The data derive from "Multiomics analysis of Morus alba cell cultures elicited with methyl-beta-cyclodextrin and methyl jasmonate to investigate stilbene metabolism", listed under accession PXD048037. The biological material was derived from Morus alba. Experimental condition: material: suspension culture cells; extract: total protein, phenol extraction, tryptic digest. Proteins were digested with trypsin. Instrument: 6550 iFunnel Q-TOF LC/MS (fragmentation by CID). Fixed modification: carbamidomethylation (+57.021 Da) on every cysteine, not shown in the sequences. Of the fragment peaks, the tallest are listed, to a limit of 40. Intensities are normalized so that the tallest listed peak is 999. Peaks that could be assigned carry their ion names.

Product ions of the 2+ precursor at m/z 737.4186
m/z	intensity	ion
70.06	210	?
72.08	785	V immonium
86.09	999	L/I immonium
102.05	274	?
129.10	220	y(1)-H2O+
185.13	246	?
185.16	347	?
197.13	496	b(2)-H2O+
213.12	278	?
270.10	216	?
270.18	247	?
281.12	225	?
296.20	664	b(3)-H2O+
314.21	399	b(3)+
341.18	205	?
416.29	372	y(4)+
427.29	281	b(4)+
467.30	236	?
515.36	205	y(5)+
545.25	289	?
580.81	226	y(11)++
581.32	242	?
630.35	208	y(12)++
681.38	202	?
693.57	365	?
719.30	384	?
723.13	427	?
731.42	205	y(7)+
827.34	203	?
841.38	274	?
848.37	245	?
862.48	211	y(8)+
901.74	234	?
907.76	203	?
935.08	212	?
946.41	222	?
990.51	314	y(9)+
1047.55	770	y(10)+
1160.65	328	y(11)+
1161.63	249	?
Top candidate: LTVIGQMDTVAVVK
Probability correct: 99%
Bonds covered: 8 of 13 | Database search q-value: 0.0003 | Order taken from the database: L1-T2, D8-T9, A11-K14